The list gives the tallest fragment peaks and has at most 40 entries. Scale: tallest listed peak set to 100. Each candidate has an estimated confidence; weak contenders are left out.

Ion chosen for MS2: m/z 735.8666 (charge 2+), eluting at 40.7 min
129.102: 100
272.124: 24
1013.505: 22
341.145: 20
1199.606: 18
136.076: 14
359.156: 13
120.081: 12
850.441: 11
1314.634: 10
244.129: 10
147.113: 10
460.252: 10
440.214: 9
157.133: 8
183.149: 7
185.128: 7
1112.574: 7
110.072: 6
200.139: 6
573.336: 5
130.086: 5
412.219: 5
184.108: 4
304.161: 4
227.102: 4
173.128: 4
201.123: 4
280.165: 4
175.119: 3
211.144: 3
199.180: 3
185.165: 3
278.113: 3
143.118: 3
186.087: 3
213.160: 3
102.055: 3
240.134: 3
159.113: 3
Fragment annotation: 102.055 (imm(E)), 129.102 (a1), 136.076 (imm(Y)), 244.129 (a2), 272.124 (b2), 278.113 (int YN), 304.161 (y2), 341.145 (b3-H2O), 359.156 (b3), 440.214 (b4-H2O), 460.252 (y4), 573.336 (y5), 850.441 (y7), 1013.505 (y8), 1112.574 (y9), 1199.606 (y10), 1314.634 (y11)
Best hit: (cam)-VDSVYNYLGVRE, probability 85%
Molecular formula: C65H99N17O22
Monoisotopic mass: 1469.7151 Da
Error: +2.4 ppm
Bonds covered: 8 of 11
Protein match: Pyruvate flavodoxin/ferredoxin oxidoreductase domain protein (Cthe_2392, A3DI15)
Protein's organism: Acetivibrio thermocellus
Order taken from the database: N6-Y7, G9-V10, R11-E12

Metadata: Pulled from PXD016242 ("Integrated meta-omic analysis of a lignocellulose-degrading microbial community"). Sample details: organism: SEM1b microbial consortium (Ruminiclostridium thermocellum, Coprothermobacter proteolyticus, Methanothermobacter thermautotrophicus and others); material: cells from culture; medium: spruce cellulose medium; time: 23 h. Protein cleavage by trypsin. Which instrument and fragmentation? Q Exactive and HCD.